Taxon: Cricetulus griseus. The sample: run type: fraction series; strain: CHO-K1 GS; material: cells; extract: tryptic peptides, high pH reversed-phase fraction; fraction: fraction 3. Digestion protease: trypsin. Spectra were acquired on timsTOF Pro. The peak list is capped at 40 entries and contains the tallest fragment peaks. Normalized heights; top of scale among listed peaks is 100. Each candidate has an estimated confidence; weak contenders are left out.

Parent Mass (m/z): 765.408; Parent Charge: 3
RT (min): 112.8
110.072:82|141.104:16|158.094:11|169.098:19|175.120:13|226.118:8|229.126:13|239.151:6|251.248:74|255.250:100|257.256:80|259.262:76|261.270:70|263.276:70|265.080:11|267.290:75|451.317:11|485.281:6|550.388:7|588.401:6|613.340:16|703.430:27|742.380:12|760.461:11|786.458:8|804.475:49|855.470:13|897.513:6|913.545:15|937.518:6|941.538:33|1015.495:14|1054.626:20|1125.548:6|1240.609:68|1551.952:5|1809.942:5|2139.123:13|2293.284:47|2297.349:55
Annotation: 175.120 y1 | 485.281 y5 | 613.340 y7 | 742.380 y8 | 855.470 y9 | 1015.495 y10 | 1240.609 y12 | 588.401 b3 | 703.430 b4 | 804.475 b5 | 941.538 b6 | 1054.626 b7 | 1809.942 b14 | 158.094 y1-17 | 229.126 y2-17 | 1125.548 y11-18 | 786.458 b5-18 | 913.545 a6 | 226.118 internal GAP | 110.072 imm(H)
Ranking: {"[+304.2071]-LGIDTHLPQC[+57.0215]LEGAPAAAR": "99%"}
Modifications: a TMTpro tag on the N-terminus and carbamidomethylation on C10
Theoretical neutral mass: 2293.2173 Da
Matched intensity: 36%
Bond coverage: 11 of 18
Source protein: ubiquitinyl hydrolase 1 (Usp36, A0A8C2MV67)
Taxon: Cricetulus griseus
Neutral mass: 2293.202 Da
Order taken from the database: L1-I3, P8-Q9, G13-A14, P15-A18